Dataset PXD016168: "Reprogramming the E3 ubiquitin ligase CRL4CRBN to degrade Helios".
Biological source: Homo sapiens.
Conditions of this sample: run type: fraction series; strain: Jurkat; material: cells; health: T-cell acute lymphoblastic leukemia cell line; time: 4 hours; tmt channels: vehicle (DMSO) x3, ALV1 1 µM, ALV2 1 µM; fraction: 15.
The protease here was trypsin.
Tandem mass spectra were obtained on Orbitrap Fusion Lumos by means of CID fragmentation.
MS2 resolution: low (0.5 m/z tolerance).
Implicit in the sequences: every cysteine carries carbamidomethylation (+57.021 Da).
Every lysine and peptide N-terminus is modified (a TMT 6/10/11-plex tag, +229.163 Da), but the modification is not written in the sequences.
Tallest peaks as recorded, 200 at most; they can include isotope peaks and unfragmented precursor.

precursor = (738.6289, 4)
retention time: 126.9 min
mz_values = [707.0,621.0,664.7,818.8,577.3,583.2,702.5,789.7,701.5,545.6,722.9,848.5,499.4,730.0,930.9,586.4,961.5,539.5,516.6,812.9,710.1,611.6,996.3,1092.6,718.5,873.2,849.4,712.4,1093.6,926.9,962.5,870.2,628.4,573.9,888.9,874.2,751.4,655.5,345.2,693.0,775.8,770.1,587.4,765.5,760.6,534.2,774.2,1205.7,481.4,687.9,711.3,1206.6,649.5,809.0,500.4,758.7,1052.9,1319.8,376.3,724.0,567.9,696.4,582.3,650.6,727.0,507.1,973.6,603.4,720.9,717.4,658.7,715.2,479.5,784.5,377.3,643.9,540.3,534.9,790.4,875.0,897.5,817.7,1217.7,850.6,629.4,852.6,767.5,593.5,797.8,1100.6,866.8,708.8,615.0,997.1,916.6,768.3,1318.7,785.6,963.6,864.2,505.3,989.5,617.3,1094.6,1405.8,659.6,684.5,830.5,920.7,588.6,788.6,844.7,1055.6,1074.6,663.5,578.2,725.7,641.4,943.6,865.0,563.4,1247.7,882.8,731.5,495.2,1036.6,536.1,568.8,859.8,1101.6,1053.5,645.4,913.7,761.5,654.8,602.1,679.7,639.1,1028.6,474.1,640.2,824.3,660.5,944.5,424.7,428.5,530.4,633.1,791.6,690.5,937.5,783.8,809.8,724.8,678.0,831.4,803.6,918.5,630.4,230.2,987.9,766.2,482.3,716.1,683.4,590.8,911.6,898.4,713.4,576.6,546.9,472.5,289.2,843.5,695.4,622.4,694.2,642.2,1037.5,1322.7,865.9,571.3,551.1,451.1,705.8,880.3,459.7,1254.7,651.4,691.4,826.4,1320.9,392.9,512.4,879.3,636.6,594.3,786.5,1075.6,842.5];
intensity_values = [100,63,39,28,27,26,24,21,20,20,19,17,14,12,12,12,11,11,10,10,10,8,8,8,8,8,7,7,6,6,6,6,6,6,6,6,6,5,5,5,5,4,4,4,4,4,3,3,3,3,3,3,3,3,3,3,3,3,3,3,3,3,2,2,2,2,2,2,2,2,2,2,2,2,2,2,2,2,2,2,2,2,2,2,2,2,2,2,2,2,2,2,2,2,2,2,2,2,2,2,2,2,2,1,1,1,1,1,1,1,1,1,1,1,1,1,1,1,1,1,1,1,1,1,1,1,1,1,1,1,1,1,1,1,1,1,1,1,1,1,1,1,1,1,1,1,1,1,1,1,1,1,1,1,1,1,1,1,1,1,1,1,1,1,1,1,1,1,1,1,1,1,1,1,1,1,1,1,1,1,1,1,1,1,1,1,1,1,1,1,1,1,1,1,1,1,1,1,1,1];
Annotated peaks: 586.4 y5, 701.5 y6, 848.5 y7, 961.5 y8, 1092.6 y9, 1205.7 y10, 603.4 y10^2, 345.2 b1, 628.4 b4, 710.1 b11^2, 774.2 b12^2, 516.6 b12^3, 545.6 b13^3, 583.2 b14^3, 930.9 b15^2, 621.0 b15^3, 996.3 b16^2, 664.7 b16^3, 702.5 b17^3, 789.7 b19^3, 499.4 y4 or b3, 818.8 y21^3 or b20^3, 587.4 y5 13C, 629.4 b4 13C, 849.4 y7 13C, 962.5 y8 13C, 1093.6 y9 13C, 1206.6 y10 13C
Rank 1: DPGEARPDITHQSLLMLM(+15.99)DSPLNR
Match confidence: 98%
Mods: oxidation on M18
Elemental formula: C122[13C]4H208N35[15N]O41S2
Monoisotopic mass: 2950.4844 Da
Precursor mass error: +0.7 ppm
Intensity explained: 44%
Bonds covered: 11 of 23
Protein's organism: Homo sapiens
Observed mass: 2950.486 Da
Residues the ladder does not order: P2-E4, A5-H11, S20-R24